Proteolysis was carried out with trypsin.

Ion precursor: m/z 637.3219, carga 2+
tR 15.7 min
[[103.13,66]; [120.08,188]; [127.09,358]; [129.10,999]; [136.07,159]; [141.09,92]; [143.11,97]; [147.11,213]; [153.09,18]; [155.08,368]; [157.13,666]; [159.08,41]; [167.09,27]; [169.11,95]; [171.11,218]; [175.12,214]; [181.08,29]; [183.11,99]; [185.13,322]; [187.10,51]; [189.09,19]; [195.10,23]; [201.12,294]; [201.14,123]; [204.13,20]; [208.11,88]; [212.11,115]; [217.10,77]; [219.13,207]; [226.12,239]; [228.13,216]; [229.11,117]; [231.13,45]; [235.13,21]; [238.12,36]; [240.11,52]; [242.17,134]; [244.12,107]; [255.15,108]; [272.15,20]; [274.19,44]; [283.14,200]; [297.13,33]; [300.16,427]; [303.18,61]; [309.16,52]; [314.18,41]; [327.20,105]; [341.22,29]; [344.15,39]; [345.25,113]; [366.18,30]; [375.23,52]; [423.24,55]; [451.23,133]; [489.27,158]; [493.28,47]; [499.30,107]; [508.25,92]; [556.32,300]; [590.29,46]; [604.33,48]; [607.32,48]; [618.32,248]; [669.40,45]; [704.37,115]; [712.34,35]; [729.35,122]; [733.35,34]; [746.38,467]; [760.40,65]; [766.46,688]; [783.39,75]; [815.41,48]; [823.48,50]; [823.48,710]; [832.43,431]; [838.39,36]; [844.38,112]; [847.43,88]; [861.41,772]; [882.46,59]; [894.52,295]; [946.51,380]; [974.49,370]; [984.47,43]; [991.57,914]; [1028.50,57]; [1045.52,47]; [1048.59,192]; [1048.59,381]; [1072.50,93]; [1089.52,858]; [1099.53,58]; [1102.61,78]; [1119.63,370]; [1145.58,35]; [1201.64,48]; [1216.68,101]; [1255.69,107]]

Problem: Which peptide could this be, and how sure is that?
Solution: {"ALDLDQENTVR": 0.99}

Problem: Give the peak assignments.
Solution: y1 175.12, b2 185.13, y2 274.19, b3 300.16, y5 618.32, y6-NH3 729.35, y6 746.38, y7-NH3 844.38, y7 861.41, y8 974.49, y9-NH3 1072.50, y9 1089.52, b10 1099.53

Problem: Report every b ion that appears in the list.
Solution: b2, b3 and b10.

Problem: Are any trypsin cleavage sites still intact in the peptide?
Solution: None.